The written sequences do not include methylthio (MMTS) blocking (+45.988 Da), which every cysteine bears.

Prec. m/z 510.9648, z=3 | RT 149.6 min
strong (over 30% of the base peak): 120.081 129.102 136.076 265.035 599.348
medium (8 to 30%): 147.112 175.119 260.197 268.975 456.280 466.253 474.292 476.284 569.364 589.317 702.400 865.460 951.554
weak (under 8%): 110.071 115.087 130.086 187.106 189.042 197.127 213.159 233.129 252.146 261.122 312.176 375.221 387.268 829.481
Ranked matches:
* DKLVLPYLDVDLK - 99%
Error: +1.4 ppm; Cleavages seen: 9 of 12; Species: Saccharomyces cerevisiae; Measured neutral mass: 1529.873 Da; Residues whose order the peaks leave open: D1-V4
Peak identities:
129.102 y1-18
136.076 imm Y
260.197 y2
569.364 b5
702.400 y6
589.317 y5
456.280 b4
865.460 y7
147.112 y1
474.292 y4
375.221 y3
130.086 y1-17
829.481 b7

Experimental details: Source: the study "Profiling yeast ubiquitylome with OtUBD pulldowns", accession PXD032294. The analysed material came from Saccharomyces cerevisiae. Sample details: material: whole cell lysate, affinity pulldown eluate; medium: YPD; time: mid-exponential phase. The proteins had been digested by trypsin. Spectra were acquired on Q Exactive.